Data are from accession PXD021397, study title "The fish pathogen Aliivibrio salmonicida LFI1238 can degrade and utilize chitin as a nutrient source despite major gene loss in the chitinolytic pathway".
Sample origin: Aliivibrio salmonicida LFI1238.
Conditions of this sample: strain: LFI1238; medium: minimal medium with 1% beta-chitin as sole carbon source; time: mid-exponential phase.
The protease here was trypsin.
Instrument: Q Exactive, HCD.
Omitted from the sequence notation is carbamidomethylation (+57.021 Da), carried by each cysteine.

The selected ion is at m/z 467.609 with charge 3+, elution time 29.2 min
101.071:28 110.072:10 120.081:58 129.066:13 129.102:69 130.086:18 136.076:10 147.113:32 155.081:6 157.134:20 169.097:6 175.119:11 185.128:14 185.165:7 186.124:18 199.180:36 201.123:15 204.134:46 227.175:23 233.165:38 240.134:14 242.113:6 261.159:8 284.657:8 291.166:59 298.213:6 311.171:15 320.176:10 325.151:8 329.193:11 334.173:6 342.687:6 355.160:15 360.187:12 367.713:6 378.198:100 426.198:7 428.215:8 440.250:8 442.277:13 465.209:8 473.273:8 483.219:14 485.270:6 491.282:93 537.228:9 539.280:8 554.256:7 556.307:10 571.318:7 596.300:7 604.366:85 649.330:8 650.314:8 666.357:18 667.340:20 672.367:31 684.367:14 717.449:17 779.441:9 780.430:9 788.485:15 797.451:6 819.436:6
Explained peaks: 147.113: y1, 204.134: y2, 291.166: y3, 378.198: y4, 491.282: y5, 604.366: y6, 717.449: y7, 788.485: y8, 485.270: b4, 684.367: b6, 342.687: b6^2, 797.451: b7, 129.102: y1-18, 130.086: y1-17, 186.124: y2-18, 360.187: y4-18, 473.273: y5-18, 240.134: b2-17, 120.081: b2-18^2, 355.160: b3-17, 596.300: b5-17, 666.357: b6-18, 667.340: b6-17, 334.173: b6-17^2, 779.441: b7-18, 780.430: b7-17, 101.071: a1, 157.134: internal AL-28, 185.128: internal AL, 199.180: internal LL-28, 201.123: internal LS, 227.175: internal LL, 298.213: internal ALL, 428.215: internal DLQA
Possible identities: {"QKDLQALLLSSGK": "99%"}
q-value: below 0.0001
Organism: Aliivibrio salmonicida
Order not shown by the fragments: Q1-L4
Probable second peptide in the scan: LFTELGPR, 2+, precursor 466.76. Ions: 175.119: y1, 261.159: b2, 329.193: y3, 442.277: y4, 571.318: y5, 672.367: y6, 819.436: y7